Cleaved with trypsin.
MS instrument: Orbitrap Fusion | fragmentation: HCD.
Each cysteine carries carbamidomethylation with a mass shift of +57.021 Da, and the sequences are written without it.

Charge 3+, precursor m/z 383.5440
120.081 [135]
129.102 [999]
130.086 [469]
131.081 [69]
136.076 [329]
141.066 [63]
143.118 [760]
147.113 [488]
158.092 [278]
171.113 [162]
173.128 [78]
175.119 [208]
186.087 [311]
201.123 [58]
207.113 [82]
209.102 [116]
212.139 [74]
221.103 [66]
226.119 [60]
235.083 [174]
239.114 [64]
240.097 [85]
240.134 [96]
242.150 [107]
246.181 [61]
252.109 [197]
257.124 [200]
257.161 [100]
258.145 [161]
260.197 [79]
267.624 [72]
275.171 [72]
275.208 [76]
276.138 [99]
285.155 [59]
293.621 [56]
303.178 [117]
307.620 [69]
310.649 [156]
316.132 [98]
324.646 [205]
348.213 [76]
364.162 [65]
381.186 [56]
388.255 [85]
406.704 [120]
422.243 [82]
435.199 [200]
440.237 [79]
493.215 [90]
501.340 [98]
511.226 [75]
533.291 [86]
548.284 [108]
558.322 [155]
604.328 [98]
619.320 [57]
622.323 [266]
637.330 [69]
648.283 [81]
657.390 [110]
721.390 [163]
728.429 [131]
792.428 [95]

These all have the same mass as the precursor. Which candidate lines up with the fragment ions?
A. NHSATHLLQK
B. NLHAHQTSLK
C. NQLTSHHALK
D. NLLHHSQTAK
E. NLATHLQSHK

Answer: A
b and y ions matched to peaks: 9 for A, 2 for B, 3 for C, 1 for D and 1 for E.

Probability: 0.99
Assignments:
129.102,y1-H2O+
147.113,y1+
130.086,y1-NH3+
324.646,b6++
252.109,b2+
235.083,b2-NH3+
258.145,y2-NH3+
257.161,y2-H2O+
316.132,b6-NH3++
501.340,y4+
493.215,b5-H2O+
388.255,y3+
648.283,b6+
511.226,b5+
275.171,y2+
381.186,b7++